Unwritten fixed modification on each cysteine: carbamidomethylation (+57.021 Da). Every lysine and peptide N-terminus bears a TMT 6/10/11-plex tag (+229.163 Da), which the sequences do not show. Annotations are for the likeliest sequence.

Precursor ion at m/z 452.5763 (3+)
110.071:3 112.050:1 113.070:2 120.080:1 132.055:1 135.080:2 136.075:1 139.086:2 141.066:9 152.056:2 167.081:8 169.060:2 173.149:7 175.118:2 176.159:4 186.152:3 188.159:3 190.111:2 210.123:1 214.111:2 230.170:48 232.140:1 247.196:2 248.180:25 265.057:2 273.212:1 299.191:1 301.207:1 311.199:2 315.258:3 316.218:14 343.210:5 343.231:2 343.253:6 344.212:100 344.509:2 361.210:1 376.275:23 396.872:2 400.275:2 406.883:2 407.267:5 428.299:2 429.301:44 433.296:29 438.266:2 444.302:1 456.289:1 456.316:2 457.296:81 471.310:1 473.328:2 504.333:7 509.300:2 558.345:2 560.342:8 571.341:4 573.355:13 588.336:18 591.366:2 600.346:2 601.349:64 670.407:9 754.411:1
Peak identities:
- 376.275: y(1)
- 433.296: y(2)
- 504.333: y(3)
- 344.212: b(1)
- 457.296: b(2)
- 588.336: b(3)
- 573.355: y(4)-98
- 670.407: y(5)-98
- 754.411: b(5)-98
- 316.218: a(1)
- 429.301: a(2)
- 560.342: a(3)
- 265.057: int PS[Phospho]
- 230.170: tag ion
Peptide call: NLMPS[Phospho]AGK (prob. 0.99)
PTMs: phosphorylation on S5
Molecular formula: C50[13C]8H101N12[15N]2O18PS
Monoisotopic mass: 1354.7086 Da
Cleavages seen: 6 of 7
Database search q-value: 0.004
Source protein: Proliferation marker protein Ki-67 (MKI67, P46013)
Location: 1287-1294
Protein's organism: Homo sapiens

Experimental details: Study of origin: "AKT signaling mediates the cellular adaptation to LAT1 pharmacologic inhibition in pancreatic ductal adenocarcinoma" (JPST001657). Sample source (organism): Homo sapiens. For digestion, trypsin was used. Measurements were performed with Q Exactive as the instrument.